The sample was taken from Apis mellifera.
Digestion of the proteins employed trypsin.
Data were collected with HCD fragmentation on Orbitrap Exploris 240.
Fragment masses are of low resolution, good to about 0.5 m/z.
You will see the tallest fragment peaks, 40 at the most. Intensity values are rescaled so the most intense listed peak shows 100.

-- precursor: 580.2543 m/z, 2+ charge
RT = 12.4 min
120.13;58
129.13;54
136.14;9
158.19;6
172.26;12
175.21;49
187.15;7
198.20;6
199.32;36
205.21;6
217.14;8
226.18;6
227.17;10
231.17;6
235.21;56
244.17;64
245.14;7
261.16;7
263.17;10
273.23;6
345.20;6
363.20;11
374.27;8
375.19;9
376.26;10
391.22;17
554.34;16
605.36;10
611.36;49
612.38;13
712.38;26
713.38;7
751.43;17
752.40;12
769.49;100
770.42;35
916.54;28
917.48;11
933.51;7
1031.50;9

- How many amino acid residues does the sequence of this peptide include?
  The peptide is 11 residues long.

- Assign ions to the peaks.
  120.13	imm(F)
129.13	b2
136.14	imm(Y)
158.19	y1-NH3
175.21	y1
226.18	b3-H2O
227.17	b3-NH3
244.17	b3
273.23	y2-NH3
363.20	a4
374.27	y3-NH3
376.26	y7-H2O²⁺
391.22	y3 or b4
554.34	y4
611.36	y5
612.38	y5 M+1
712.38	y6
713.38	y6 M+1
751.43	b8-H2O or y7-H2O
769.49	y7
770.42	y7 M+1
916.54	y8
917.48	y8 M+1
1031.50	y9

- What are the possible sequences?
  GADFGTGYTDR
ID confidence: 0.99

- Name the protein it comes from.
  Spidroin-2 isoform X1 (409486, A0A7M7MP74), residues 156 to 166.

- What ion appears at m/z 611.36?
  m/z 611.36 is due to y5, that is, the last 5 residues (GYTDR), charge 1+.